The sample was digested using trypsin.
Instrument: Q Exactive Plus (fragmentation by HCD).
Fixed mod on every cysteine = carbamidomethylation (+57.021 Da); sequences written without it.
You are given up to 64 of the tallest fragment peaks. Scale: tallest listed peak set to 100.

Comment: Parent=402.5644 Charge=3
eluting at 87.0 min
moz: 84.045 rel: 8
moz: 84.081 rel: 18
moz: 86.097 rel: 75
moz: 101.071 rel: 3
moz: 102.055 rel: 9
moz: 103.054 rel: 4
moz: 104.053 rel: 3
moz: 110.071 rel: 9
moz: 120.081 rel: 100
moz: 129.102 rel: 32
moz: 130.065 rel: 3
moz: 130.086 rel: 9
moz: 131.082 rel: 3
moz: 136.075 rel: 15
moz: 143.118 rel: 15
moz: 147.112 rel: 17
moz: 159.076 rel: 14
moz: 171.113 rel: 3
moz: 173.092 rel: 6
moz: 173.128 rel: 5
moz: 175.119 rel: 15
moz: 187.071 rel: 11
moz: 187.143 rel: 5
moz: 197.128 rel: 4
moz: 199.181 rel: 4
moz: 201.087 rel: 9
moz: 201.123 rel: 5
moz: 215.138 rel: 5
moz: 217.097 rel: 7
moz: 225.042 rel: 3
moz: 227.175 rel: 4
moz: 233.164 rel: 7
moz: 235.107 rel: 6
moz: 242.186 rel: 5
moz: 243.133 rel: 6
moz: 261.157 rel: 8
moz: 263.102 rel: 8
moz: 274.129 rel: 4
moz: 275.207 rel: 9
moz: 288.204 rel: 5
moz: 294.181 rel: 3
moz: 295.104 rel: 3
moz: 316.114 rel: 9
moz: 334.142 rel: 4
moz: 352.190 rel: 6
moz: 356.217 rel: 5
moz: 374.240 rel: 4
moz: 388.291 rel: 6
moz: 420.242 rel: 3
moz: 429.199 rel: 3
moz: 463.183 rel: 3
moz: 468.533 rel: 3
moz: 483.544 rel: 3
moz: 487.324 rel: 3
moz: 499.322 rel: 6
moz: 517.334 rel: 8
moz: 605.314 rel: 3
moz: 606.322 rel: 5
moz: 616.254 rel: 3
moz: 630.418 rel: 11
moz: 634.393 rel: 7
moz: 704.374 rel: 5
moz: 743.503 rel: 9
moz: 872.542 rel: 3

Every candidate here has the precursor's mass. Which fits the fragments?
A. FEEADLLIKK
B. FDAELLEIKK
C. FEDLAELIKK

FDAELLEIKK, candidate B. The b and y ion matches total 3 for A, 10 for B and 4 for C.

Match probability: 99%
Interpreted peaks:
| m/z | ion |
|---|---|
| 84.045 | imm(E-H2O) |
| 84.081 | imm(K-NH3) |
| 86.097 | imm(L/I) |
| 102.055 | imm(E) |
| 120.081 | imm(F) |
| 129.102 | y1-H2O |
| 130.086 | y1-NH3 |
| 147.112 | y1 |
| 159.076 | DA-CO internal |
| 173.092 | AE-CO internal |
| 187.071 | DA internal |
| 199.181 | LL-CO internal |
| 201.087 | AE internal |
| 215.138 | EL-CO internal |
| 227.175 | LL internal |
| 235.107 | a2 |
| 242.186 | IK internal |
| 243.133 | EL internal |
| 263.102 | b2 |
| 275.207 | y2 |
| 316.114 | DAE internal |
| 334.142 | b3 |
| 356.217 | ELL internal |
| 388.291 | y3 |
| 429.199 | DAEL internal |
| 463.183 | b4 |
| 499.322 | y4-H2O |
| 517.334 | y4 |
| 630.418 | y5 |
| 743.503 | y6 |
| 872.542 | y7 |